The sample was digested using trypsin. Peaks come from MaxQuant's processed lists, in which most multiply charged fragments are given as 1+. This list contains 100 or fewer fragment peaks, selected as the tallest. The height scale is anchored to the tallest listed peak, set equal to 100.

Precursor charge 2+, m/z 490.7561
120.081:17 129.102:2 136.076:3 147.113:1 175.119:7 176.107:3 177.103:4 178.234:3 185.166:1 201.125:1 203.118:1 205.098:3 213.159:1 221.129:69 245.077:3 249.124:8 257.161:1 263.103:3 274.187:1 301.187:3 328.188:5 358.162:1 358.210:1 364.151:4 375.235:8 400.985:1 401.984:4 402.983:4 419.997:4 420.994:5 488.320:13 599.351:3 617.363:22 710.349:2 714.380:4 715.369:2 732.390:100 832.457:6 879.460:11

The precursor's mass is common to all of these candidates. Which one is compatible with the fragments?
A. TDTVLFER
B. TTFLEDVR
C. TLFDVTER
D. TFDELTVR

Answer: D (TFDELTVR).

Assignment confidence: near certain, 99%
Peak annotations:
immonium F: 120.08
y(1): 175.12
internal TV: 201.13
a(2): 221.13
internal DE: 245.08
b(2): 249.12
y(2)-NH3: 257.16
internal FD: 263.10
y(2): 274.19
internal DEL: 358.16
y(3)-NH3: 358.21
b(3): 364.15
y(3): 375.24
y(4): 488.32
y(5)-H2O: 599.35
y(5): 617.36
y(6)-H2O: 714.38
y(6)-NH3: 715.37
y(6): 732.39
y(7): 879.46